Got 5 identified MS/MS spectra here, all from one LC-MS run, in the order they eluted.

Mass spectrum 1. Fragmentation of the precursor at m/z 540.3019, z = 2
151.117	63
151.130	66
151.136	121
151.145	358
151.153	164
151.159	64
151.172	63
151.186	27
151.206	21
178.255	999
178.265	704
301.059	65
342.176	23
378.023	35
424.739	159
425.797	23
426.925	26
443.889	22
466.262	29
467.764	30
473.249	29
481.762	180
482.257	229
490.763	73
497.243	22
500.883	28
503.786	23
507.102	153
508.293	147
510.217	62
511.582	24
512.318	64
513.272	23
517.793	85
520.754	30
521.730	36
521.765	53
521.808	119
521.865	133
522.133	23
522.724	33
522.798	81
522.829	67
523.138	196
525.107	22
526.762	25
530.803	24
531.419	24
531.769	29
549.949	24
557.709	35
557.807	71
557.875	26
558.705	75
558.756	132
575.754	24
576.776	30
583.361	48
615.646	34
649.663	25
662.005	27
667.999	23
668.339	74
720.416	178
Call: RILEAHQNV
Chance of being right: 0.90
Alternatives: -
Assignments: 342.176 (y3-H2O), 424.739 (b7++), 473.249 (b8-NH3++), 481.762 (b8++), 497.243 (y4), 512.318 (b4), 583.361 (b5), 720.416 (b6)

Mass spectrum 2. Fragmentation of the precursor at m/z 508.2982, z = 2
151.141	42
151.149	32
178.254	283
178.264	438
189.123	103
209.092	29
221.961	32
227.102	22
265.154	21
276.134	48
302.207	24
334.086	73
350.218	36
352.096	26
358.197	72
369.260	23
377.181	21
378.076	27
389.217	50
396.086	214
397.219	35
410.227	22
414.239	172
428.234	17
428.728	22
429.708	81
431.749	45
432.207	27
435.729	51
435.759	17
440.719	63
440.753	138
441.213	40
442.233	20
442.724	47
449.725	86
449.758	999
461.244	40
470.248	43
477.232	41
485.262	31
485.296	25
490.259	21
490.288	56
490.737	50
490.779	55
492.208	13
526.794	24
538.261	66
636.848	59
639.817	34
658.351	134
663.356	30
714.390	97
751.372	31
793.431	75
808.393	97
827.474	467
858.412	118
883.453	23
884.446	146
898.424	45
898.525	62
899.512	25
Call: RQQSTLIAV
Chance of being right: 0.85
Alternatives: -
Assignments: 189.123 (y2), 302.207 (y3), 414.239 (b7++), 440.753 (b8-H2O++), 449.758 (b8++), 714.390 (b6), 827.474 (b7)

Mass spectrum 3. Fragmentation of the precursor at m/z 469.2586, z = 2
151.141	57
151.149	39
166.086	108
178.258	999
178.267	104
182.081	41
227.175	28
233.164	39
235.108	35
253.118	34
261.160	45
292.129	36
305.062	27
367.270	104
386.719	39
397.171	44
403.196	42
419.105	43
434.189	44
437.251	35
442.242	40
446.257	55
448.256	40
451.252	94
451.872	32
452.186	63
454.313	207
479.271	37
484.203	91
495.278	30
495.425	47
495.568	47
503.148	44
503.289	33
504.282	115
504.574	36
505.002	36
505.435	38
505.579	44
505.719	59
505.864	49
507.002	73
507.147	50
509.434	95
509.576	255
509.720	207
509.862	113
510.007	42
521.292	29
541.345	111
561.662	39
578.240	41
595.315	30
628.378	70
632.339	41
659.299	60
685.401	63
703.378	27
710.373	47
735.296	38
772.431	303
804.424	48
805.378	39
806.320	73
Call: ARLLSSGSF
Chance of being right: 0.99
Alternatives: -
Assignments: 166.086 (y1), 235.108 (y2-H2O), 253.118 (y2), 292.129 (y3-H2O), 386.719 (b8++), 397.171 (y4), 454.313 (b4), 484.203 (y5), 541.345 (b5), 628.378 (b6), 685.401 (b7), 710.373 (y7), 772.431 (b8)

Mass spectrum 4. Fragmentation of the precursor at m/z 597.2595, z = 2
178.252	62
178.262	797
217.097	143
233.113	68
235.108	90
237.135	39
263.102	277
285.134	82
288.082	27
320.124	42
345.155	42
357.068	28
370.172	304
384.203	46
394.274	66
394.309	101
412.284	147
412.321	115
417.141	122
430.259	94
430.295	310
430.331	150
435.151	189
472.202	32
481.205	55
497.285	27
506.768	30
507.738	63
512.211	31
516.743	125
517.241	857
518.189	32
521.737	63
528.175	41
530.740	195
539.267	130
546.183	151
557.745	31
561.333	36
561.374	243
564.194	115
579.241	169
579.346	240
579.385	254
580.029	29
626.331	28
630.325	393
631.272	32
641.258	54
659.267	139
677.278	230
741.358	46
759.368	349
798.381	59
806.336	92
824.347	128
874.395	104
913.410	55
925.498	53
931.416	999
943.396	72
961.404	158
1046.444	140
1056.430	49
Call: FDGDEIFHVD
Chance of being right: 0.99
Alternatives: -
Assignments: 233.113 (y2), 235.108 (a2), 237.135 (internal HV), 263.102 (b2), 285.134 (internal FH), 288.082 (internal DGD), 320.124 (b3), 370.172 (y3), 384.203 (internal FHV), 417.141 (b4-H2O), 435.151 (b4), 472.202 (b8-H2O++), 481.205 (b8++), 497.285 (internal IFHV), 517.241 (y4), 521.737 (b9-H2O++), 530.740 (b9++), 546.183 (b5-H2O), 564.194 (b5), 630.325 (y5), 659.267 (b6-H2O), 677.278 (b6), 741.358 (y6-H2O), 759.368 (y6), 806.336 (b7-H2O), 824.347 (b7), 874.395 (y7), 913.410 (y8-H2O), 931.416 (y8), 943.396 (b8-H2O), 961.404 (b8), 1046.444 (y9)

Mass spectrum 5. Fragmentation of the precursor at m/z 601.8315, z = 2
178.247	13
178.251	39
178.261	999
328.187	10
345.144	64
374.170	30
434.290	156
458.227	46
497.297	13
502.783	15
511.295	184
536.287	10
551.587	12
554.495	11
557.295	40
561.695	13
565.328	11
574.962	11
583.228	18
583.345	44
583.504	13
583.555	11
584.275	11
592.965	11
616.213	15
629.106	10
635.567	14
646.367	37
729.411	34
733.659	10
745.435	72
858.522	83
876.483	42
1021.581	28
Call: NRYLVVLYY
Chance of being right: 0.98
Alternatives: -
Assignments: 345.144 (y2), 458.227 (y3), 502.783 (b8-NH3++), 511.295 (b8++), 557.295 (y4), 646.367 (b5), 745.435 (b6), 858.522 (b7), 1021.581 (b8)

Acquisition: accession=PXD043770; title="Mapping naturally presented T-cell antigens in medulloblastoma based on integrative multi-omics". Taxon: Homo sapiens. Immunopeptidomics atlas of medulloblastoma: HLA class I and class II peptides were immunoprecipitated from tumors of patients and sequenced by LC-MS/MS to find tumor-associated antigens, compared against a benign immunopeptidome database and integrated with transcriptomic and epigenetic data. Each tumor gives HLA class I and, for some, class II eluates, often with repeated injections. Recorded for this sample: material: brain tumor tissue; clinical group: medulloblastoma; extract: HLA class I immunoprecipitation (W6/32). The analysis was done without digesting the sample with a protease. Peptides were fragmented with CID and the spectra were recorded on Orbitrap Fusion Lumos.